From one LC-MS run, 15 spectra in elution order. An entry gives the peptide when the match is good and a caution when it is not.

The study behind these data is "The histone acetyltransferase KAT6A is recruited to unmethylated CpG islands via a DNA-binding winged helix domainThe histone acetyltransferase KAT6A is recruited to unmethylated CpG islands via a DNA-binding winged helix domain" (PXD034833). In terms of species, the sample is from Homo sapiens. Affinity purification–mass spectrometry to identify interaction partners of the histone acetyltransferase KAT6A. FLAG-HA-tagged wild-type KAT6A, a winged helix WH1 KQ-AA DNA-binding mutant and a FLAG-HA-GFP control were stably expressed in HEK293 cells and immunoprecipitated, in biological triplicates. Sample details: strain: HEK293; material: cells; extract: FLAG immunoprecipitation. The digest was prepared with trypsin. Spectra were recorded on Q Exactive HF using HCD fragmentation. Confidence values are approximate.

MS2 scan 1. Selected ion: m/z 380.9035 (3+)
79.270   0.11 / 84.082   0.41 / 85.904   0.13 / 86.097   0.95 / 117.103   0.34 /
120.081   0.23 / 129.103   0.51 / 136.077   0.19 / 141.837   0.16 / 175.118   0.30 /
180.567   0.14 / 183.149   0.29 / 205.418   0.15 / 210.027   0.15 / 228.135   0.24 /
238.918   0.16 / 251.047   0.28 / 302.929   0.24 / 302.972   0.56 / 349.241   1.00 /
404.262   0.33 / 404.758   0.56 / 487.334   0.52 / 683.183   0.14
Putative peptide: no confident match

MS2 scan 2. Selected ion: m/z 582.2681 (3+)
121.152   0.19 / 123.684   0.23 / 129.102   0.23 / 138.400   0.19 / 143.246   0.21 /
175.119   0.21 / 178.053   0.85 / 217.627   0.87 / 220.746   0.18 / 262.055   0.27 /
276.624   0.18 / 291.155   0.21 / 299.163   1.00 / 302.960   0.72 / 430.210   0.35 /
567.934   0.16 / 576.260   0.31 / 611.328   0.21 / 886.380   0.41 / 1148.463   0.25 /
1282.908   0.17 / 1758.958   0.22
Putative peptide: [-17.0265]-QQNRFNDFDHRER, 0.80
Peaks accounted for: y1 175.119, y4 2+ 299.163, y6 2+ 430.210, b7 886.380, b9 1148.463, p-H2O 3+ 576.260

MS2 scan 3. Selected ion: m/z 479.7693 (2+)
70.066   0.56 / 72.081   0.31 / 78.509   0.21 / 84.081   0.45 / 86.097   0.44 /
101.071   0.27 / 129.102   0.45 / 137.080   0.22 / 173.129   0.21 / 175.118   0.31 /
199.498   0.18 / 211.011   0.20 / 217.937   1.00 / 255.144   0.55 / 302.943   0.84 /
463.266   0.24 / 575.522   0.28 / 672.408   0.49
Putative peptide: unidentified

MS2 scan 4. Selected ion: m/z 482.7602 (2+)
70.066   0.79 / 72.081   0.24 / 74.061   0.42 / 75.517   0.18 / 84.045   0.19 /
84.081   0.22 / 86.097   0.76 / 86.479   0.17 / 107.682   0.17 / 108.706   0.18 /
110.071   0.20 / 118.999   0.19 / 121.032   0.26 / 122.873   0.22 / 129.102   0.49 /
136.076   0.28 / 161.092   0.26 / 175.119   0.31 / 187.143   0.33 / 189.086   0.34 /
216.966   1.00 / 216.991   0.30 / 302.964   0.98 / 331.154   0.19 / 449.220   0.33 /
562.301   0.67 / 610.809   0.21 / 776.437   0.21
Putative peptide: TSTILAC[+57.0215]AK, 0.70
Peaks accounted for: y4 449.220, y5 562.301, y7 776.437, b2 189.086, y1-H2O 129.102, a1 74.061, a2 161.092, imm(K-NH3) 84.081, imm(L/I) 86.097

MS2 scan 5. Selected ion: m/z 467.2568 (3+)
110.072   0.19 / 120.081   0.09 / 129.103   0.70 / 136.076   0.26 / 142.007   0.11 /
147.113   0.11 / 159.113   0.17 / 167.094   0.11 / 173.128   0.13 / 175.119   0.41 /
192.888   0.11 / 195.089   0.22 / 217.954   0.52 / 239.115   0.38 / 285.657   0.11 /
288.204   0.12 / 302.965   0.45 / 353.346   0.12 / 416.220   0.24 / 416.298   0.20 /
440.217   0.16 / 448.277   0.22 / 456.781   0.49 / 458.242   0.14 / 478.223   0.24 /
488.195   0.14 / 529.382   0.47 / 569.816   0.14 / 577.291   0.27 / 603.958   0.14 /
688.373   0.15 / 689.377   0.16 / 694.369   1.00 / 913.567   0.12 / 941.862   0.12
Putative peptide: DKEDPNTALKLR, 0.90
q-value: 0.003
Protein: G-protein coupled receptor-associated sorting protein 2 (GPRASP2, Q96D09)
Order not fixed by the main ion series: D1-D4, P5-A8
Peaks accounted for: y1 175.119, y2 288.204, y3 416.298, y4 529.382, y8 2+ 456.781, b4 488.195, y8-NH3 2+ 448.277, y10-H2O 2+ 569.816

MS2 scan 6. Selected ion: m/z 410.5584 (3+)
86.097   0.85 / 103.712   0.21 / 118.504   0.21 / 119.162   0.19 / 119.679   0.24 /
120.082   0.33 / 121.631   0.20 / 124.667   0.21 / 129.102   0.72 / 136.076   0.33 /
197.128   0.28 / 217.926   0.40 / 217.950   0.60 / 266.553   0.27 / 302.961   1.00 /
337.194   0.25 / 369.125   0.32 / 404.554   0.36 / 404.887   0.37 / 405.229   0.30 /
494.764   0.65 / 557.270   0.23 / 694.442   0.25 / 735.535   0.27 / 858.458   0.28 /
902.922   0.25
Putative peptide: not identified

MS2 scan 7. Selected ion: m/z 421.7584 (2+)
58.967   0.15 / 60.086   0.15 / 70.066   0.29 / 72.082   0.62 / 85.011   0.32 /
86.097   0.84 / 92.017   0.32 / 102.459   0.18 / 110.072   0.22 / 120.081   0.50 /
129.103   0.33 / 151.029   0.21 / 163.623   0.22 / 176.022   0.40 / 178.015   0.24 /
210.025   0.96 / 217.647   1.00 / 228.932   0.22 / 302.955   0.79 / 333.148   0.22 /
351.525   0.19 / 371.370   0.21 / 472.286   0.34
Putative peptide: not identified

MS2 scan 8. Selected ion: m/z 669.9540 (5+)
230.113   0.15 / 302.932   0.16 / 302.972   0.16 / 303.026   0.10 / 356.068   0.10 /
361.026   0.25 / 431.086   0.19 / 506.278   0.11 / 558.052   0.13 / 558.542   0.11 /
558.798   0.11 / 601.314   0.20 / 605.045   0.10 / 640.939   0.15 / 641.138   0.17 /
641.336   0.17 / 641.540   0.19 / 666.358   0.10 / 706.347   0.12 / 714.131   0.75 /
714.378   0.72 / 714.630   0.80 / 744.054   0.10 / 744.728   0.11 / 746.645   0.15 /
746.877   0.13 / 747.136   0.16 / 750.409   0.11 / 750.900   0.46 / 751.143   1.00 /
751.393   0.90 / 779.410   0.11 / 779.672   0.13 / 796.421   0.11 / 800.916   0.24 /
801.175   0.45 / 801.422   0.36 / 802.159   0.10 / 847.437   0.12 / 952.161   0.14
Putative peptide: not identified

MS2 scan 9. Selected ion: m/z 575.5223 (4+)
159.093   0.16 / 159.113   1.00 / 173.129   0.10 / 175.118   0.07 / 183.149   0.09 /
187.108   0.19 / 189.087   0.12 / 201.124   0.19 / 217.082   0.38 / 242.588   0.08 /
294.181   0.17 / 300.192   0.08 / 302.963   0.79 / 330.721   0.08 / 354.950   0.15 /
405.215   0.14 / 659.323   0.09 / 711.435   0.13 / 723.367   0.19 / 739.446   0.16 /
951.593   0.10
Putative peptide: no confident match

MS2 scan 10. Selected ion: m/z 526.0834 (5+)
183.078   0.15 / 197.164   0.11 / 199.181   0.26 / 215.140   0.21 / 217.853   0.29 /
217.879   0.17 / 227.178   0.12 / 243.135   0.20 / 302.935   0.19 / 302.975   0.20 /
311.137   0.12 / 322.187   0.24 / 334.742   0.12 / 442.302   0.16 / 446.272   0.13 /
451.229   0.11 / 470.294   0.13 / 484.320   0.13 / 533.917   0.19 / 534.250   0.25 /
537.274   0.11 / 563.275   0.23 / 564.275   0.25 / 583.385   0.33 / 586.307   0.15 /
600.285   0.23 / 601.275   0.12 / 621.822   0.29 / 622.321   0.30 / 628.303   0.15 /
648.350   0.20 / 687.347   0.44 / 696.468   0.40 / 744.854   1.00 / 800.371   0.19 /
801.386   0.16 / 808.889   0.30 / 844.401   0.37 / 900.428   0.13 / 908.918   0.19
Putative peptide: not identified

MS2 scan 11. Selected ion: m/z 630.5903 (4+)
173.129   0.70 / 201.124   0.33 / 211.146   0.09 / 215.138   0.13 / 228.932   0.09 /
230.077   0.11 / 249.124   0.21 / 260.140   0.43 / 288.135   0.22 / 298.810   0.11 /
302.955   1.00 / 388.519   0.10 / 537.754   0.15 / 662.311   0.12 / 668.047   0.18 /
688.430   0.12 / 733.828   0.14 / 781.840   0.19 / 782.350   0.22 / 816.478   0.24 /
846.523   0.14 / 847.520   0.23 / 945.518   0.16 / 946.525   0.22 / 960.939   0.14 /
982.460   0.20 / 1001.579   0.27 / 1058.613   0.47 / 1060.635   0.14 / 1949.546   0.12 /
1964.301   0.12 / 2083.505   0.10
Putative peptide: no confident match

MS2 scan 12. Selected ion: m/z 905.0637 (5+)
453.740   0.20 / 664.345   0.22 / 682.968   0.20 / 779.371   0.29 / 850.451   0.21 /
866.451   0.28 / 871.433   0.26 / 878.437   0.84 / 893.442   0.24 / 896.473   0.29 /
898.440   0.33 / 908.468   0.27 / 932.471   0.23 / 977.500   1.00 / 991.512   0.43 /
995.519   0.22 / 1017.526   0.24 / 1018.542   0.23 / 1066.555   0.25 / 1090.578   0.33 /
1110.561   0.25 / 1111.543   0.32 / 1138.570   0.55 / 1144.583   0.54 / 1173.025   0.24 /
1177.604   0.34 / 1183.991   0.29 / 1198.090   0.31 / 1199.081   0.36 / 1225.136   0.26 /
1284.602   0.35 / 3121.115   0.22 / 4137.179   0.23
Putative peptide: none found

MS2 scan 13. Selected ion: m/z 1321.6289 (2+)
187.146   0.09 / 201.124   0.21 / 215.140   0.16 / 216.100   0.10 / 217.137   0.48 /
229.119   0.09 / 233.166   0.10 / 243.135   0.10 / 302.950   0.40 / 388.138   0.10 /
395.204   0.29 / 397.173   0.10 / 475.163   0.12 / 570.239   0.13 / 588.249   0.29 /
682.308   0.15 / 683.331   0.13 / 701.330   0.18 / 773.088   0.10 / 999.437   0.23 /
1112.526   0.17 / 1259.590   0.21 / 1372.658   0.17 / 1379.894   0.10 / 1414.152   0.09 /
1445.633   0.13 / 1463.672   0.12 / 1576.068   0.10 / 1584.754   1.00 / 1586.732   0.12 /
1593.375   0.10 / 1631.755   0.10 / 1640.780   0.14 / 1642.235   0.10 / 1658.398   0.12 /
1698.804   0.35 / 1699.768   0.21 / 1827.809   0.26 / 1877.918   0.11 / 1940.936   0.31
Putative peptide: no peptide assigned

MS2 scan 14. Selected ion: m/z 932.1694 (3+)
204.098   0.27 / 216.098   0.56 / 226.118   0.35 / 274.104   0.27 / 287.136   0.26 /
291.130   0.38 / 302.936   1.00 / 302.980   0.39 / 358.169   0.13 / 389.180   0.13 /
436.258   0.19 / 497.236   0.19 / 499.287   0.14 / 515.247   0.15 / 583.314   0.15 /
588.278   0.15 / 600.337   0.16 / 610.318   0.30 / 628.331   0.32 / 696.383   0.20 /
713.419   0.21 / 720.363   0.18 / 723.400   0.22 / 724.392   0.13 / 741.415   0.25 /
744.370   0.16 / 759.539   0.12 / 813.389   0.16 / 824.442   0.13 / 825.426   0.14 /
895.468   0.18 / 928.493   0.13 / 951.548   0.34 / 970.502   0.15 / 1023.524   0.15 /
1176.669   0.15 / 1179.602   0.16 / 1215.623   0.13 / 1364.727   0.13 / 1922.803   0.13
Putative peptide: no confident match

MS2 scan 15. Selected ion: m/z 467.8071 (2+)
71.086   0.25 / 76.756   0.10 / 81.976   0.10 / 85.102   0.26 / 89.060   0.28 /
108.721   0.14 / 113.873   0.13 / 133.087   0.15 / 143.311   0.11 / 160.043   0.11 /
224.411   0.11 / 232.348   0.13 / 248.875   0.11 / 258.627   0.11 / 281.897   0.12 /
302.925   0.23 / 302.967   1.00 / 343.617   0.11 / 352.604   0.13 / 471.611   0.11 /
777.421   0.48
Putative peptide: no peptide assigned